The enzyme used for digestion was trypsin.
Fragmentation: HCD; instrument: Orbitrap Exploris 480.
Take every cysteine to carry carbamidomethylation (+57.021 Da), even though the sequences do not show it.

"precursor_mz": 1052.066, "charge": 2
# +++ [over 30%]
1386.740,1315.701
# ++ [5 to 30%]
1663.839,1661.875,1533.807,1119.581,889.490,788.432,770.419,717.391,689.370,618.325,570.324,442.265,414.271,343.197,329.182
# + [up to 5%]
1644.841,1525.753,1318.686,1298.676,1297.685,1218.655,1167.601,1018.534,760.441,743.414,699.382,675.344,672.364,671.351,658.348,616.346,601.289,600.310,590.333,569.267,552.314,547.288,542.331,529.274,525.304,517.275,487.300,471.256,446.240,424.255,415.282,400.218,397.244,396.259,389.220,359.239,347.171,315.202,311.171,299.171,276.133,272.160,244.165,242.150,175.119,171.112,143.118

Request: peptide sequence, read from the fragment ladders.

For the precursor at m/z 1052.066 in charge state 2+, the neutral mass is 2102.117 Da.

The y series is read from the C-terminus and starts from water plus a proton (19.018):
y1 175.119: +156.101 = R
y3 359.239: +184.120 = possibly A + L/I
y4 487.300: +128.061 = Q
y 889.490: +402.190 = residues left unassigned
y 1018.534: +129.044 = E
y 1119.581: +101.047 = T
y 1218.655: +99.074 = V
y 1386.740: +168.085 = possibly A + P
y 1533.807: +147.067 = F
y 1661.875: +128.068 = Q
From the final y ion to the full peptide (MH+): 441.25 = residues left unassigned

b series | from N-terminus | start H+ (1.007):
b2 171.112: +170.105 = possibly A + V, or G + L/I
b3 272.160: +101.048 = T
b4 329.182: +57.022 = G
b5 442.265: +113.083 = L/I
b6 570.324: +128.059 = Q
b7 717.391: +147.067 = F
b8 788.432: +71.041 = A

Between the cleavages of b 788.432 and y 1218.655, by the precursor mass: 97.05 = P

These steps get as far as (170.105 Da)TGLQFAPVTE(402.190 Da)Q(184.120 Da)R, leaving the gaps open. Each L may be isoleucine.

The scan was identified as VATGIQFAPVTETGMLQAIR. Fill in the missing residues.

- VA: calculated 170.106, observed 170.105
- TGML: calculated 402.194, observed 402.190
- AI: calculated 184.121, observed 184.120
The whole peptide comes to 2102.119 Da, against 2102.117 measured.

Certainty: confident, 99%
Labelled peaks: a2 (143.118) | b2 (171.112) | y1 (175.119) | int IQ (242.150) | a3 (244.165) | b3 (272.160) | int QF (276.133) | int GIQ (299.171) | b4-H2O (311.171) | b4 (329.182) | int ATGI (343.197) | int QFA (347.171) | y3 (359.239) | int IQF (389.220) | int TGIQ (400.218) | a5 (414.271) | b5-H2O (424.255) | b5 (442.265) | int GIQF (446.240) | y4 (487.300) | a6 (542.331) | b6-H2O (552.314) | b6 (570.324) | y12^2+ (658.348) | b7-H2O (699.382) | b7 (717.391) | b8-H2O (770.419) | b8 (788.432) | y8 (889.490) | y9 (1018.534) | y10 (1119.581) | y11 (1218.655) | b13-H2O (1297.685) | y13 (1386.740) | y14 (1533.807) | y15-NH3 (1644.841) | y15 (1661.875)